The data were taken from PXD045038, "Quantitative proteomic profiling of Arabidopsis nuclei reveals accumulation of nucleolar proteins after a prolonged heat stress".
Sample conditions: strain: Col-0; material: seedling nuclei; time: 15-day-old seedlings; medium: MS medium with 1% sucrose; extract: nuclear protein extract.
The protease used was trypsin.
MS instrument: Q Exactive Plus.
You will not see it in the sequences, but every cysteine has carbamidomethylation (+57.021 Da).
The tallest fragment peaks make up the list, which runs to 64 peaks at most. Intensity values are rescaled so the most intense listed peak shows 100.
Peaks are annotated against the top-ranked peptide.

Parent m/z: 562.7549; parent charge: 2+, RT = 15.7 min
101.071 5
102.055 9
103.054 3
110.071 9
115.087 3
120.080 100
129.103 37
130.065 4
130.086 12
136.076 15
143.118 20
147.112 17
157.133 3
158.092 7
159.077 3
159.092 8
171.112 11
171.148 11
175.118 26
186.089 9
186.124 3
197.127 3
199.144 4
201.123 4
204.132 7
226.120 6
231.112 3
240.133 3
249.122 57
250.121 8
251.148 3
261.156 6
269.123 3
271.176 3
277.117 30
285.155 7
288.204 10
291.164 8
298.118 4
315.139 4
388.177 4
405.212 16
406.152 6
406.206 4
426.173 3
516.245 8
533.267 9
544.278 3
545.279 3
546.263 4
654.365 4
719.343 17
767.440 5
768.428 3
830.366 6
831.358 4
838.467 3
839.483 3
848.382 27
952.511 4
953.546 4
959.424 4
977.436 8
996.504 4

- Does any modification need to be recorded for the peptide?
  Modifications to report: none.

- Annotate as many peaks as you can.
  y1 147.112; y2 204.132; y3 291.164; y4 405.212; y5 533.267; y6 719.343; y7 848.382; y8 977.436; b2 277.117; y1-H2O 129.103; y1-NH3 130.086; y2-H2O 186.124; y4-NH3 388.177; y5-NH3 516.245; y7-H2O 830.366; y7-NH3 831.358; y8-H2O 959.424; a2 249.122; imm. Q 101.071; imm. E 102.055; imm. F 120.080; imm. W 159.092

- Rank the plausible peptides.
  FEEWQNSGK
Posterior probability: 99%

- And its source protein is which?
  Cellulose synthase (AT9943_LOCUS21233, A0A7G2FHE6), residues 153 to 161 (other genes whose proteins hold it: 2).

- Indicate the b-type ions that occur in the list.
  b2.

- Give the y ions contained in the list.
  y1, y2, y3, y4, y5, y6, y7 and y8.

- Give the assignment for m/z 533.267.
  The peak at m/z 533.267 belongs to y5, i.e. the last 5 residues (QNSGK), charge 1+.